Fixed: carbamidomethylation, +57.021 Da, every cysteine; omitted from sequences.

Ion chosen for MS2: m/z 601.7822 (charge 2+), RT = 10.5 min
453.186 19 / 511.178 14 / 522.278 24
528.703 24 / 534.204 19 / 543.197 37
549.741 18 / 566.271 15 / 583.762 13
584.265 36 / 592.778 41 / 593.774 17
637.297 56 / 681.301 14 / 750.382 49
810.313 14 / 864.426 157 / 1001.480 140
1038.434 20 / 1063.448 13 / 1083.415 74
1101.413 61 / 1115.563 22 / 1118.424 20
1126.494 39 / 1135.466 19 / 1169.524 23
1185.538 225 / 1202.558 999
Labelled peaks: b(4) at 453.186, b(5) at 566.271, p-H2O 2+ at 592.778, y(5) at 637.297, b(6) at 681.301, y(6) at 750.382, y(7) at 864.426, y(8) at 1001.480, p at 1202.558
Best hit: SNHNIDEAFR
Match probability: 0.99
Mods: none; Monoisotopic mass: 1201.5476 Da; Mass error: +1.9 ppm; Cleavages seen: 5 of 9

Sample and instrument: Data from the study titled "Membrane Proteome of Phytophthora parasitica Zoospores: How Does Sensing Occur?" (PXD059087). Source species: Phytophthora nicotianae. Sample details: material: zoospore flagella membrane fraction; time: zoospore stage; medium: V8 liquid medium, then 2% water agar for 7 days, zoospores released in water; extract: membrane-enriched (Mem-PER), SDS-PAGE gel band in-gel tryptic digest. The digestion used trypsin. Instrument: timsTOF Pro.